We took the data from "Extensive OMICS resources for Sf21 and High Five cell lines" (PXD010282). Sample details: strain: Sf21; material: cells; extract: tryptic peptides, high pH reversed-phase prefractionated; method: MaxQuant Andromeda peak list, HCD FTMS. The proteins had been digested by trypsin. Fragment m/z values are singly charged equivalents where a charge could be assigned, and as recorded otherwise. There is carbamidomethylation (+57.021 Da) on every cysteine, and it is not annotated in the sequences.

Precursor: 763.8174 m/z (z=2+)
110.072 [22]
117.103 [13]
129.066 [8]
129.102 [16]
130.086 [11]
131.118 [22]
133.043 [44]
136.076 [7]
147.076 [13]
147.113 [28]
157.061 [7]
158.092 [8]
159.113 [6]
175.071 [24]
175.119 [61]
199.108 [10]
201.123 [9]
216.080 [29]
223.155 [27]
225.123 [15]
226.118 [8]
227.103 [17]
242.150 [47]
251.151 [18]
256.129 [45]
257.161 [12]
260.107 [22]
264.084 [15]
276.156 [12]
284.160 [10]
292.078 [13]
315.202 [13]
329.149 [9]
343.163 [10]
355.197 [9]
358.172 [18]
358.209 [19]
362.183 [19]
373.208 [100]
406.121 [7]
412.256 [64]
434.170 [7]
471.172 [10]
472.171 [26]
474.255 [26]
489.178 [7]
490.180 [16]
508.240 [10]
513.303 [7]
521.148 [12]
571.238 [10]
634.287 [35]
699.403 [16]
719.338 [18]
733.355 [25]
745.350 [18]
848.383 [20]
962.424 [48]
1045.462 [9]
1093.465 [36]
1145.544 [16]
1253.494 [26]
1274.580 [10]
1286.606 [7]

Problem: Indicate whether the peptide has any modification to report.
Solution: No, none to report.

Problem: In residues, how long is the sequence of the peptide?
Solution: 13 amino acid residues.

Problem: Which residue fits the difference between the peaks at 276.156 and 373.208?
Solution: A residue mass of 97.053, that of proline (P), matches the observed gap of 97.052.

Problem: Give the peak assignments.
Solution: [(147.113, "y1"), (276.156, "y2"), (373.208, "y3"), (474.255, "y4"), (634.287, "y5"), (733.355, "y6"), (848.383, "y7"), (962.424, "y8"), (1093.465, "y9"), (1253.494, "y10"), (175.071, "b2"), (434.170, "b4"), (129.102, "y1-H2O"), (130.086, "y1-NH3"), (355.197, "y3-H2O"), (358.172, "y6-H2O^2+"), (157.061, "b2-H2O"), (256.129, "b3-H2O"), (147.076, "a2"), (406.121, "internal CMN"), (489.178, "internal NDVC"), (521.148, "internal CMND"), (133.043, "imm. C(cam)")]

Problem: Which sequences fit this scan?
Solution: SSVCMNDVCTPEK 99%